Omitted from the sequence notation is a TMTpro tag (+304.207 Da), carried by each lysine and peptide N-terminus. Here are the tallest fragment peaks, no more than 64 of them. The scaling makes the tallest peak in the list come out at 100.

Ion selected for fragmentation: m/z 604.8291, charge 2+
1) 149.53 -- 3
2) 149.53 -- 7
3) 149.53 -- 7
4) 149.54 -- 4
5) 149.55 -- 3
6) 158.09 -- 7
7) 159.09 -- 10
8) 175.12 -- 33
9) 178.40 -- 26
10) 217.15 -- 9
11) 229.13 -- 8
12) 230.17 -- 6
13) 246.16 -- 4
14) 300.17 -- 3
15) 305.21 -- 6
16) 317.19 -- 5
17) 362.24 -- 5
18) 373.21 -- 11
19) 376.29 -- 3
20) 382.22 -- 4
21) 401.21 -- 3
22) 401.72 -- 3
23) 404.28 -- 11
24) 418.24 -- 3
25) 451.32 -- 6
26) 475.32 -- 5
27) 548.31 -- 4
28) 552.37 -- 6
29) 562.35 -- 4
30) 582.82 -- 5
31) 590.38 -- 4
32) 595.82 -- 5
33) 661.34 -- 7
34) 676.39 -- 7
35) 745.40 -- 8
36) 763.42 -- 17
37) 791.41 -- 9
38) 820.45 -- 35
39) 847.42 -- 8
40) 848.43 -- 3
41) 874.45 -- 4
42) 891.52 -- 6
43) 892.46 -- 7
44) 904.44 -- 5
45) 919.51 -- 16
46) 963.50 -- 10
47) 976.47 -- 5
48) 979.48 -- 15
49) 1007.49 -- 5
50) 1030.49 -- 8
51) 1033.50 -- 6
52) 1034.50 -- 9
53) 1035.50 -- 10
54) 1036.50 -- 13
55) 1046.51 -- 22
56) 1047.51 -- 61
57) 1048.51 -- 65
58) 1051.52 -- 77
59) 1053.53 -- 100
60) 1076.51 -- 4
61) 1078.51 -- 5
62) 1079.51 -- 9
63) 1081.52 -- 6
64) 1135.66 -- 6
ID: GWGWTAAR
Conf.: confident, 99%
Modifications: only the fixed ones
Formula: C50[13C]7H82N14[15N]2O13
Calculated monoisotopic mass: 1207.6423 Da
Error: +1.1 ppm
Intensity explained: 20%
Protein: Mitochondrial GTP/GDP carrier protein 1 (GGC1, P38988)
Residues: 173-180
Residues whose order the peaks leave open: G3-W4
Fragment annotation: y1-NH3 = 158.09, immonium W = 159.09, y1 = 175.12, y2-NH3 = 229.13, y2 = 246.16, y3-NH3 = 300.17, intact tag = 305.21, y3 = 317.19, b1 = 362.24, y4-NH3 = 401.21, y4 = 418.24, b2 = 548.31, prec-H2O++ = 595.82, y6 = 661.34, a4 = 763.42, b4 = 791.41, y7 = 847.42, b5-H2O = 874.45, b5 = 892.46, b6 = 963.50

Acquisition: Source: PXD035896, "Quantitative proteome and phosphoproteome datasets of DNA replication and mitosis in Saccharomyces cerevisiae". The sample material stems from Saccharomyces cerevisiae. Conditions of this sample: strain: W303; material: cells; genotype: wild type; medium: YEPD (yeast extract, peptone, glucose); method: TMT isobaric labelling. Peptides were generated by digestion with trypsin. The method of fragmentation was HCD.